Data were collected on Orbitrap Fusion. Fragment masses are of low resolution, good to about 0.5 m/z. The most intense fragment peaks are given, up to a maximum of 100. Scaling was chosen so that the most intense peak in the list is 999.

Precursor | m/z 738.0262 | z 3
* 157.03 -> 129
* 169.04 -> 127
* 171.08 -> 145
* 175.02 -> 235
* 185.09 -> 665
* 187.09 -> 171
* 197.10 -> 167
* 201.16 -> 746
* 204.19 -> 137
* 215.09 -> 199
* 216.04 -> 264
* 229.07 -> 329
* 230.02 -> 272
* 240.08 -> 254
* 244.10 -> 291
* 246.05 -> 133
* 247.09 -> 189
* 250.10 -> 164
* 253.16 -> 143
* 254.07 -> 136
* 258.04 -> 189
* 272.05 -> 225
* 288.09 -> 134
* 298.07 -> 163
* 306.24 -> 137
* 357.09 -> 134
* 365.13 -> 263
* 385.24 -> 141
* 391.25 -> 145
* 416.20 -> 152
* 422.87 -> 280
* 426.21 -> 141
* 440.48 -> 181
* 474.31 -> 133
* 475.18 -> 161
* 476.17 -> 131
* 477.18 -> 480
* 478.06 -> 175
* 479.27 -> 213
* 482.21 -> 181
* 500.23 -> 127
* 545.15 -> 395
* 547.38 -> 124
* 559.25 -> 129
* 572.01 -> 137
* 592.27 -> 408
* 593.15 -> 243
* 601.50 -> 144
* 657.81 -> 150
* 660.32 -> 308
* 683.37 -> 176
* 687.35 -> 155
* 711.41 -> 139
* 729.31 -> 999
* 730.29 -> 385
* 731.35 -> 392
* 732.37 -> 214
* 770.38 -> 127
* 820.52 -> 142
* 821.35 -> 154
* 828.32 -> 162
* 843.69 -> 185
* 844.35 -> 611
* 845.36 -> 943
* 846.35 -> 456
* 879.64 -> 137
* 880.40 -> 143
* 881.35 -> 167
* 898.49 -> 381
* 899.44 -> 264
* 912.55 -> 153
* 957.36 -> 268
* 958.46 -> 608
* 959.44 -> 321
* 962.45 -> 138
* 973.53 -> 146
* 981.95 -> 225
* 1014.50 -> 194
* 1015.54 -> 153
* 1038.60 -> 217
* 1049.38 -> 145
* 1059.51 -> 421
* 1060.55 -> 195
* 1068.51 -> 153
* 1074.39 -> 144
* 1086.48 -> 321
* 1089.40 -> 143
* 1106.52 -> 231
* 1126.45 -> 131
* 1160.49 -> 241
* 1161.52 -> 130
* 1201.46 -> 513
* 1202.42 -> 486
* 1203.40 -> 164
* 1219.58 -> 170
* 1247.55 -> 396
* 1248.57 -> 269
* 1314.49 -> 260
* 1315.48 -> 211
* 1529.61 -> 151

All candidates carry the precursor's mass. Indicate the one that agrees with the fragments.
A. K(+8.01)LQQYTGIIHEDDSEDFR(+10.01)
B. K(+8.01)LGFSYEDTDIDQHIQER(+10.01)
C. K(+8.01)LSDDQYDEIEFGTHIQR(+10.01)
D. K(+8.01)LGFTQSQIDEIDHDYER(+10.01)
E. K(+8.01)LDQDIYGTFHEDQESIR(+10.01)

Selected: D, K(+8.01)LGFTQSQIDEIDHDYER(+10.01).

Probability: 0.99
Matched peaks: 185.09: y1; 250.10: b2; 365.13: y5 2+; 422.87: y6 2+; 477.18: y3; 478.06: y3 iso1; 479.27: y7 2+; 592.27: y4; 601.50: y9 2+; 657.81: y10 2+; 683.37: b6; 729.31: y5; 730.29: y5 iso1; 770.38: b7; 844.35: y6; 898.49: b8; 899.44: b8 iso1; 957.36: y7; 981.95: y16 2+; 1014.50: b17 2+; 1038.60: y17 2+; 1068.51: y8-H2O; 1086.48: y8; 1201.46: y9; 1202.42: y9 iso1; 1314.49: y10; 1315.48: y10 iso1; 1529.61: y12